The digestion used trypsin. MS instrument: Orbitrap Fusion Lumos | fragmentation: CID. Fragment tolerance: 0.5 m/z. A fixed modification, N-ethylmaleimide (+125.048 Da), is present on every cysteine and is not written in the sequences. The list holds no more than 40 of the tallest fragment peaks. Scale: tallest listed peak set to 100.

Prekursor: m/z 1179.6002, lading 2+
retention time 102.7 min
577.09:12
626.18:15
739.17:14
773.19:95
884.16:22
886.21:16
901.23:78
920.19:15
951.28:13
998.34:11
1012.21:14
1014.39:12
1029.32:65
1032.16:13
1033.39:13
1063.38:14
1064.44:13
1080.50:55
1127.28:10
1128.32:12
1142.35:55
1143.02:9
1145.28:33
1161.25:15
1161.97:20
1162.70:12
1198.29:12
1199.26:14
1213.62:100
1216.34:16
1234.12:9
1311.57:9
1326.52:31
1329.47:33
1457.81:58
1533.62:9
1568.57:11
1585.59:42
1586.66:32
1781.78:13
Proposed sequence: SLENQSLEMIALQQPVSSDLR
Posterior probability: 90%
Could also be: none found
Calculated mass: 2357.1897 Da; Mass error: -1.6 ppm; Intensity explained: 72%; Backbone bonds with an ion: 8 of 20; Observed mass: 2357.186 Da; Stretches of unproven order: S1-L7, P15-V16, S17-R21
Assignments:
m/z 577.09: y5
m/z 773.19: y7
m/z 884.16: b8-NH3
m/z 901.23: b8 or y8
m/z 1014.39: b9-H2O
m/z 1029.32: y9
m/z 1032.16: b9
m/z 1127.28: b10-H2O
m/z 1128.32: b10-NH3
m/z 1142.35: y10
m/z 1145.28: b10
m/z 1198.29: b11-H2O
m/z 1213.62: y11
m/z 1216.34: b11
m/z 1326.52: y12
m/z 1329.47: b12
m/z 1457.81: y13
m/z 1568.57: b14-NH3
m/z 1585.59: b14
m/z 1586.66: y14
m/z 1781.78: b16